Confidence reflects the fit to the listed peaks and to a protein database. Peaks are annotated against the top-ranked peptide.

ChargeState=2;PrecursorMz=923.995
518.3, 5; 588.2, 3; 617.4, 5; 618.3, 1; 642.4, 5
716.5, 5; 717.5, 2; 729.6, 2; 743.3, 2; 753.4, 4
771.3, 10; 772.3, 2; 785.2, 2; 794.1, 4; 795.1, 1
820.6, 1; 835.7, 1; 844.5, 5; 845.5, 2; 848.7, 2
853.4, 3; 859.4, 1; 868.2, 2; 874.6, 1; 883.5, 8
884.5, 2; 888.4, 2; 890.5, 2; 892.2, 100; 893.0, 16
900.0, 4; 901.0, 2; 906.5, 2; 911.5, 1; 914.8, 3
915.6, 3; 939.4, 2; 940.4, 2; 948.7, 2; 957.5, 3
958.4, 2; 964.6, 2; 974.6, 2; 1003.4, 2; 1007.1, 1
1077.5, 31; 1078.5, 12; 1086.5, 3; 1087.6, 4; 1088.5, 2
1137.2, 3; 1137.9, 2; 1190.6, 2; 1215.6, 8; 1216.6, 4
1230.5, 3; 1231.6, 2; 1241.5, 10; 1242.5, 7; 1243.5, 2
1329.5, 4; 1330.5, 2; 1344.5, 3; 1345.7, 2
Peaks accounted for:
m/z 518.3: y5
m/z 617.4: y6 +V
m/z 716.5: y7 +V
m/z 844.5: y8 +K
m/z 957.5: y9 +L
m/z 1086.5: y10 +E
m/z 1215.6: y11 +E
m/z 729.6: y13++ +LE
m/z 890.5: b7
m/z 1003.4: b8 +L
m/z 1230.5: b10 +KV
m/z 1329.5: b11 +V
m/z 743.3: b6-H2O
m/z 618.3: y6 isotope
m/z 717.5: y7 isotope
m/z 845.5: y8 isotope
m/z 958.4: y9 isotope
m/z 1216.6: y11 isotope
m/z 1231.6: b10 isotope
m/z 1330.5: b11 isotope
Peptide matches:
1. IM[+15.9949]ELEEELKVVGNSLK (99%)
Mods: oxidation on M2
Calculated monoisotopic mass: 1845.9758 Da
Share of listed intensity explained: 19%
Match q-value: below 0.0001
Order not fixed by the main ion series: I1-E3, L4-E5, G12-K16

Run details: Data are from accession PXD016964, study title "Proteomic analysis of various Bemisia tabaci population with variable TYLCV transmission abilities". organism=Bemisia tabaci. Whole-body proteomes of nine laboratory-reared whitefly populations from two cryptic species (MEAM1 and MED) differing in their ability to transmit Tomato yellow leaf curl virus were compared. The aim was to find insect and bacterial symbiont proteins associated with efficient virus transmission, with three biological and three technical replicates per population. Recorded for this sample: material: whole adult insects; medium: cotton seedlings. The proteins were cleaved with trypsin. MS instrument: LTQ Orbitrap Velos. Expect fragment mass errors of up to 0.5 m/z.